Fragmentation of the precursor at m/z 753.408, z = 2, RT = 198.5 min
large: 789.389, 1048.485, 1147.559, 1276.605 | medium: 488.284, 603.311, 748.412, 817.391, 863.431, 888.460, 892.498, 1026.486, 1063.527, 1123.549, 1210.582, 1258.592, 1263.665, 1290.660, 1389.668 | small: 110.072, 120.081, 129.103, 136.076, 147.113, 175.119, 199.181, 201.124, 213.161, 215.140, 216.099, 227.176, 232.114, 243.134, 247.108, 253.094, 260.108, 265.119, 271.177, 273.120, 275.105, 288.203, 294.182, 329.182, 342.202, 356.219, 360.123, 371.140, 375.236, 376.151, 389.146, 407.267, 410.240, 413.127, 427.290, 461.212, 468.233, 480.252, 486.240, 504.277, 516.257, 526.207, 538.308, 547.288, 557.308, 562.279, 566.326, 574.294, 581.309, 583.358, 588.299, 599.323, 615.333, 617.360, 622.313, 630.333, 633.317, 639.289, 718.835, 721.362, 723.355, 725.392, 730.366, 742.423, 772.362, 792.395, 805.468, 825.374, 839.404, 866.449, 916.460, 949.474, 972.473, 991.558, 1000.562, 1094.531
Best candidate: IESQGVSGPLMLFK
Certainty: high, 90%
Modifications: none
Elemental formula: C68H112N16O20S
Theoretical neutral mass: 1504.7960 Da
Bonds covered: 8 of 13
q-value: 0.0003
Precursor neutral mass: 1504.801 Da
Residues the ladder does not order: I1-E2, S3-G5, G8-L10
Fragment assignments: 120.08 (Imm-F); 129.10 (y1-H2O); 147.11 (y1); 215.14 (a2); 243.13 (b2); 294.18 (y2); 407.27 (y3); 538.31 (y4); 805.47 (y7); 892.50 (y8); 991.56 (y9)
Further peaks fit a co-eluting peptide: ILEVC[Carbamidomethyl]VWDAELR [z=2] - 175.12 (y1); 227.18 (b2); 288.20 (y2); 356.22 (b3); 488.28 (y4); 603.31 (y5); 789.39 (y6); 888.46 (y7); 1048.49 (y8); 1147.56 (y9); 1276.61 (y10)

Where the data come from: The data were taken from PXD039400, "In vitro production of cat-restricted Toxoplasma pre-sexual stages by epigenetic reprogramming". Organisms in this study: Homo sapiens and Toxoplasma gondii RH. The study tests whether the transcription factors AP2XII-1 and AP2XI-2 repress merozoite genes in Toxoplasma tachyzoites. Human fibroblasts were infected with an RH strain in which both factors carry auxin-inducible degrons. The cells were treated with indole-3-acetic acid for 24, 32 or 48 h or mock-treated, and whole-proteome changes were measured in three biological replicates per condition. Conditions of this sample: strain: RH AP2XII-1 mAID / AP2XI-2 mAID; material: infected human foreskin fibroblast cells; genotype: AP2XII-1 and AP2XI-2 conditional double knockdown (auxin-inducible degron); treatment: indole-3-acetic acid (AP2 depletion); time: 48 h; medium: DMEM with 10% fetal bovine serum. Enzymatic digestion was performed using trypsin. The data come from Q Exactive HF.